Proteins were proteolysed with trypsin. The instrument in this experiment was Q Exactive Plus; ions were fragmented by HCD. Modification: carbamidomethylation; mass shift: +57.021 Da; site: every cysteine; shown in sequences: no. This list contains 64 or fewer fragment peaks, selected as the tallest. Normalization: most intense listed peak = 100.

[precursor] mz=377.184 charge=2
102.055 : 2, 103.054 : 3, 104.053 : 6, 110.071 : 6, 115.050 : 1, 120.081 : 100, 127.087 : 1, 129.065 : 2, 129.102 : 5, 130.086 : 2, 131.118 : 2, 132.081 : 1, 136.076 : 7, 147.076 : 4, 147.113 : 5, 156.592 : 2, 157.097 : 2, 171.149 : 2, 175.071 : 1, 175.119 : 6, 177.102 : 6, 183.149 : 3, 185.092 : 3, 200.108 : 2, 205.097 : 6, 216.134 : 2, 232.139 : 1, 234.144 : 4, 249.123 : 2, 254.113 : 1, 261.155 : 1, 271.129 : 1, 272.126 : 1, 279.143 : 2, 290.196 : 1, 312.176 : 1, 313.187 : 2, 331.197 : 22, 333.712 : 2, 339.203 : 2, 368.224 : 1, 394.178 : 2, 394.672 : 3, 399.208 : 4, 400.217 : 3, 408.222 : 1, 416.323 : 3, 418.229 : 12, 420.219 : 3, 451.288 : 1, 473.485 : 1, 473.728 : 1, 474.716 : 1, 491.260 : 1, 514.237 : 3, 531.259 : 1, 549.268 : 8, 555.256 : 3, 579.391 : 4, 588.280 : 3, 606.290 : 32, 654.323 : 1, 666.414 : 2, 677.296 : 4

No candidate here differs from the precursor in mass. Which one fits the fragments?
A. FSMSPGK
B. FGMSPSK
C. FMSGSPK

B, peptide FGMSPSK. Matching the b and y ions to the spectrum gives 2 for A, 7 for B and 3 for C.

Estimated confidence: near certain, 99%
Peak annotations: y1 = 147.113, y2 = 234.144, y3 = 331.197, y4 = 418.229, y5 = 549.268, y6 = 606.290, b2 = 205.097, y1-H2O = 129.102, y1-NH3 = 130.086, y2-H2O = 216.134, y3-H2O = 313.187, y4-H2O = 400.217, y5-H2O = 531.259, y6-H2O = 588.280, a2 = 177.102, internal SP-CO = 157.097, internal SP = 185.092, internal SPS-H2O = 254.113, internal SPS = 272.126, imm(M) = 104.053, imm(F) = 120.081